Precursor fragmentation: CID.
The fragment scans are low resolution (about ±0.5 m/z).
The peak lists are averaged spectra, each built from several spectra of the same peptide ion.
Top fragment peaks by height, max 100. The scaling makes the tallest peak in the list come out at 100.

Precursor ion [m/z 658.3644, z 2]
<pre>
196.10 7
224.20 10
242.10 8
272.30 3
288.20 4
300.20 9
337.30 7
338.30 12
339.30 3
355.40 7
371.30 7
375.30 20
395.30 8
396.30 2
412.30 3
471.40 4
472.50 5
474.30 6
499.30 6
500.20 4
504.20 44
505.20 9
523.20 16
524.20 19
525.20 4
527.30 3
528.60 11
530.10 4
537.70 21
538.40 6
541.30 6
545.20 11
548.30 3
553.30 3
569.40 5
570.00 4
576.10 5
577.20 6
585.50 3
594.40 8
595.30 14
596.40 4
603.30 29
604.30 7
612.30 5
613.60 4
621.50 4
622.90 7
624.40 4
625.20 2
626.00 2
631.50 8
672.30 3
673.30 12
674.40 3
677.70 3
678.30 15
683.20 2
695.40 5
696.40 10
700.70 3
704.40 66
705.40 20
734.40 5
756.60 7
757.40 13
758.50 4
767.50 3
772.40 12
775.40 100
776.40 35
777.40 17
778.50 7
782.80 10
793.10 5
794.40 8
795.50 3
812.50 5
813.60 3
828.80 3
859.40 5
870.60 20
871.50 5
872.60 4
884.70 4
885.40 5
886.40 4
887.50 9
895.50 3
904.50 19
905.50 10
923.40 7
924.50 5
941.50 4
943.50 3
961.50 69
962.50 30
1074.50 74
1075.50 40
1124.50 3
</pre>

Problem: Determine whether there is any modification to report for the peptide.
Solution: No, none to report.

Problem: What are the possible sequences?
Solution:
* QLLGEATVESLR: 99%

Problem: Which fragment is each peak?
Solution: 288.20 [y2] | 375.30 [y3] | 504.20 [y4] | 603.30 [y5] | 704.40 [y6] | 775.40 [y7] | 904.50 [y8] | 961.50 [y9] | 1074.50 [y10] | 537.70 [y10^2+] | 242.10 [b2] | 412.30 [b4] | 541.30 [b5] | 612.30 [b6] | 812.50 [b8] | 941.50 [b9] | 757.40 [y7-H2O] | 887.50 [y8-NH3] | 943.50 [y9-H2O] | 224.20 [b2-H2O] | 337.30 [b3-H2O] | 338.30 [b3-NH3] | 395.30 [b4-NH3] | 523.20 [b5-H2O] | 524.20 [b5-NH3] | 595.30 [b6-NH3] | 695.40 [b7-H2O] | 696.40 [b7-NH3] | 794.40 [b8-H2O] | 923.40 [b9-H2O] | 1124.50 [b11-NH3] | 396.30 [b4-NH3 M+1] | 505.20 [y4 M+1] | 525.20 [b5-NH3 M+1] | 596.40 [b6-NH3 M+1] | 604.30 [y5 M+1] | 705.40 [y6 M+1] | 758.50 [y7-H2O M+1] | 776.40 [y7 M+1] | 813.60 [b8 M+1] | 905.50 [y8 M+1] | 962.50 [y9 M+1] | 1075.50 [y10 M+1]

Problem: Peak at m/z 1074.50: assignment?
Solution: m/z 1074.50: y10, the last 10 residues (LGEATVESLR), charge 1+.

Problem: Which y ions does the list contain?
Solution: y2, y3, y4, y5, y6, y7, y8, y9 and y10.

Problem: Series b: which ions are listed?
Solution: b2, b4, b5, b6, b8 and b9.